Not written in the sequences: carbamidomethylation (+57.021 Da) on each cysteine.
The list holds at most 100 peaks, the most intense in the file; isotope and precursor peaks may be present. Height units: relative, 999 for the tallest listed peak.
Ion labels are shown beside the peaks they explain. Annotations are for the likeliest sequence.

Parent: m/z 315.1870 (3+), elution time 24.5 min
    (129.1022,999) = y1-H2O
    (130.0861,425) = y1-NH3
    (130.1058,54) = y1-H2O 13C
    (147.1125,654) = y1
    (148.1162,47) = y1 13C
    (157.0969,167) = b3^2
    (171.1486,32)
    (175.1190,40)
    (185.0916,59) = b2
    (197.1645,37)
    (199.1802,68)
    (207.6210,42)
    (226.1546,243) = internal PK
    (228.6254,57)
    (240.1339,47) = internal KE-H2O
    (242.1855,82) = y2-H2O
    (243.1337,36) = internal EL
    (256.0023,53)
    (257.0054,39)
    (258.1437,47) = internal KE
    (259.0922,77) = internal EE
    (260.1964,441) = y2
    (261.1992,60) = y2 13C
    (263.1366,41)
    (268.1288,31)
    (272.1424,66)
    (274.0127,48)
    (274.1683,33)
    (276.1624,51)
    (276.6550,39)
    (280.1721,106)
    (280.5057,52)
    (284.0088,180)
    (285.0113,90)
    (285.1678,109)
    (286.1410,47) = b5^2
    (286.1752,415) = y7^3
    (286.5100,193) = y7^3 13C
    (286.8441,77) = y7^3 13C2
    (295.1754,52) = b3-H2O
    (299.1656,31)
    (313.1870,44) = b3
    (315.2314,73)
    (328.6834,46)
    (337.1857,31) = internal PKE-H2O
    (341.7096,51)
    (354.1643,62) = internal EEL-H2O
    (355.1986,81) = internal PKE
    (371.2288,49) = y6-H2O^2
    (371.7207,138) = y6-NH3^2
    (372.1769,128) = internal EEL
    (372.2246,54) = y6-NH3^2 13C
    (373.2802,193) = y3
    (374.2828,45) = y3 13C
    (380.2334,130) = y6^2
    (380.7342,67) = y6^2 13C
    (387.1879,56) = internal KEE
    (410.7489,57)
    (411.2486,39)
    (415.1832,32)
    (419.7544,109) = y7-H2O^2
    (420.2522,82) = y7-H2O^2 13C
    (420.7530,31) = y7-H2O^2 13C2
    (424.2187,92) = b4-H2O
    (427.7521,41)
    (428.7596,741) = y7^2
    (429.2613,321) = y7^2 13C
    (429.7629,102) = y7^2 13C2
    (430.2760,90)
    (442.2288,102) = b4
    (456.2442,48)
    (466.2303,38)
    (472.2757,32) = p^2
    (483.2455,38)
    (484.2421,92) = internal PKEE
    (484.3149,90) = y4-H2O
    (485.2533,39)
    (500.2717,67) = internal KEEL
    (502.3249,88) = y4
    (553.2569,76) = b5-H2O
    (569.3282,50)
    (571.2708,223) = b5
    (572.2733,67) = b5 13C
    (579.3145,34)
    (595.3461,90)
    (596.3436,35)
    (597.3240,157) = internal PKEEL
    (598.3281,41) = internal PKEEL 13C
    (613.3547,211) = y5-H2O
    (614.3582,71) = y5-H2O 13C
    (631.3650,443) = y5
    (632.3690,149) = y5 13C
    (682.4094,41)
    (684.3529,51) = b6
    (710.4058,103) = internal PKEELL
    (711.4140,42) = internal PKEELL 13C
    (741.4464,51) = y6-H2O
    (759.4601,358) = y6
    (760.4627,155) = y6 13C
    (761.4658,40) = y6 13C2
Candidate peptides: {"SPKEELLK": "almost certain"}
Error: +0.6 ppm; From protein: Methylenetetrahydrofolate reductase (NADPH) (MTHFR, P42898); Species: Homo sapiens

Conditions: Source organism: Homo sapiens. The peptides result from digestion with trypsin. How were the ions fragmented? By HCD.